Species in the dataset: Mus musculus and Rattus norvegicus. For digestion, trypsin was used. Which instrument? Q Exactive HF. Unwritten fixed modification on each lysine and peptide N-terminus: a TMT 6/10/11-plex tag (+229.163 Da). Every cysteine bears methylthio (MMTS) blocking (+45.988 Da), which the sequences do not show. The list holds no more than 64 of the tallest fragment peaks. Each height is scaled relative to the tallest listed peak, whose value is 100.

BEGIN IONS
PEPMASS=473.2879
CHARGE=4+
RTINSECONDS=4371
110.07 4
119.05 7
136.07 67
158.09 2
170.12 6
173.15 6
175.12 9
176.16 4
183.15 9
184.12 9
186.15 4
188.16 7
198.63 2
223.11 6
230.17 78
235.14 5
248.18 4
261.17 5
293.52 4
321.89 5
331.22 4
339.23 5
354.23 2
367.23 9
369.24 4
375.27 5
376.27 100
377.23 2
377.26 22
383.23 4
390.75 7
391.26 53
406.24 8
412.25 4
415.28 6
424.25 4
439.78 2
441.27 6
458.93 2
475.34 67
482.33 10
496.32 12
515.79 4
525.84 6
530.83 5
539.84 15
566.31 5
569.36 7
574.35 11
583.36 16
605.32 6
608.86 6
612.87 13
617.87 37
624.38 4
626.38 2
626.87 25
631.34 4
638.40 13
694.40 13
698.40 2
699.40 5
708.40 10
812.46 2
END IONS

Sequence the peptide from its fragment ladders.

At charge 4+, a precursor m/z of 473.2879 gives a neutral mass of 1889.122 Da.

y series read C-terminus first; origin at water plus a proton (19.018):
y1 376.27: +357.25 = K(+229.16)
y2 475.34: +99.07 = V
y3 638.40: +163.06 = Y
y5 812.46: +174.06 = perhaps S + S
MH+ minus the last y ion: 1077.67 = an open gap

Reading the b ions from the N-terminus, with a proton (1.007) as the start:
b1 367.23: +366.22 = H with the terminal +229.16
b2 424.25: +57.02 = G

b 424.25 plus y 812.46 differs from the neutral mass plus two protons by 654.43 = an open gap

Reading, N- to C-terminus: HG[gap 654.43][gap 174.06]YVK (unresolved stretches are given as masses).

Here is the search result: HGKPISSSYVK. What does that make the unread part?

K(tmt)PIS accounts for the 654.43 gap (calc. 654.427).
SS accounts for the 174.06 gap (calc. 174.064).
Its calculated mass is 1889.134 Da, and the precursor gives 1889.122.

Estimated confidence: 99%
Peak identities: {"110.07": "imm(H)", "136.07": "imm(Y)", "184.12": "b1++", "230.17": "cleaved tag", "261.17": "b3+++", "293.52": "b4+++", "331.22": "b5+++", "339.23": "a1+", "367.23": "b1+", "376.27": "y1+", "391.26": "b3++", "406.24": "b2-H2O+", "415.28": "internal GK", "424.25": "b2+", "439.78": "b4++", "475.34": "y2+", "496.32": "b5++", "530.83": "b6-H2O++", "539.84": "b6++", "574.35": "b7-H2O++", "583.36": "b7++", "617.87": "b8-H2O++", "626.87": "b8++", "638.40": "y3+", "699.40": "b9-H2O++", "708.40": "b9++", "812.46": "y5+"}